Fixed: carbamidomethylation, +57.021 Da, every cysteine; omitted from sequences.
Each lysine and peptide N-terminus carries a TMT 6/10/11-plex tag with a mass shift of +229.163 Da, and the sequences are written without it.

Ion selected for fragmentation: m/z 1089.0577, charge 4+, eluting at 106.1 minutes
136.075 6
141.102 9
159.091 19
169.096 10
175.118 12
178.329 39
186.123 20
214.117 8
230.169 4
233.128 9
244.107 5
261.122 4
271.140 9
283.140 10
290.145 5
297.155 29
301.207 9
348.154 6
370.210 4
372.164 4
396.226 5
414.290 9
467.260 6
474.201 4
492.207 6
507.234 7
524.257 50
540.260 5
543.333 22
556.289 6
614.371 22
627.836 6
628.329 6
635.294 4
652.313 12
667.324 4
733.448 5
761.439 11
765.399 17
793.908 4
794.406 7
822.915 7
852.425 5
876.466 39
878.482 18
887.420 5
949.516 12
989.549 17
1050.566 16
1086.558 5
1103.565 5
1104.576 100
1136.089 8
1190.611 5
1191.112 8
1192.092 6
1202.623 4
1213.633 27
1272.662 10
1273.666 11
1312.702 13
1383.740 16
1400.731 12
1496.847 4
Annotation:
y1: 175.12
y2: 290.15
y4: 524.26
y5: 652.31
y6: 765.40
y7: 878.48
y8: 949.52
y9: 1050.57
y10: 1213.63
y11: 1312.70
y12: 1383.74
b1: 301.21
b2: 414.29
b3: 543.33
b4: 614.37
b5: 761.44
b6: 876.47
b7: 989.55
b8: 1104.58
b10: 1272.66
b11: 1400.73
y4-NH3: 507.23
y5-NH3: 635.29
y22-H2O++: 1190.61
b8-H2O: 1086.56
a5: 733.45
int(PA-CO): 141.10
int(PA): 169.10
int(VN-CO): 186.12
int(VN): 214.12
int(PY-CO): 233.13
int(WG): 244.11
int(PY): 261.12
int(GVN): 271.14
int(PAN): 283.14
int(PAQ): 297.16
int(EAF): 348.15
int(GVNV): 370.21
int(QWG): 372.16
int(PANL): 396.23
int(PANLA): 467.26
int(PYSGS): 492.21
imm. Y: 136.08
imm. W: 159.09
cleaved tag: 230.17
y22-H2O++ isotope: 1191.11
b10 isotope: 1273.67
Hits:
- ALEAFDLDPAQWGVNVQPYSGSPANLAVYTALLQPHDR, 99%
Mods: only the fixed ones; Elemental formula: C195[13C]4H299N50[15N]O59; Precursor mass error: -1.2 ppm; Explained intensity: 84%; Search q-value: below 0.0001; Residues whose order the peaks leave open: P9-A10, W12-L26, P35-H36

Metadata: Sampled organism(s): Homo sapiens. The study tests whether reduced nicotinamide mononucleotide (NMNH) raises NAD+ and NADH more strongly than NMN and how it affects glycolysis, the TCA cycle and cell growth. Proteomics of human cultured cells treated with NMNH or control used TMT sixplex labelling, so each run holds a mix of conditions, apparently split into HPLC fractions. Conditions of this sample: material: cultured cells. Protein cleavage by trypsin. The spectra come from Orbitrap Fusion Lumos, and fragmentation was by HCD.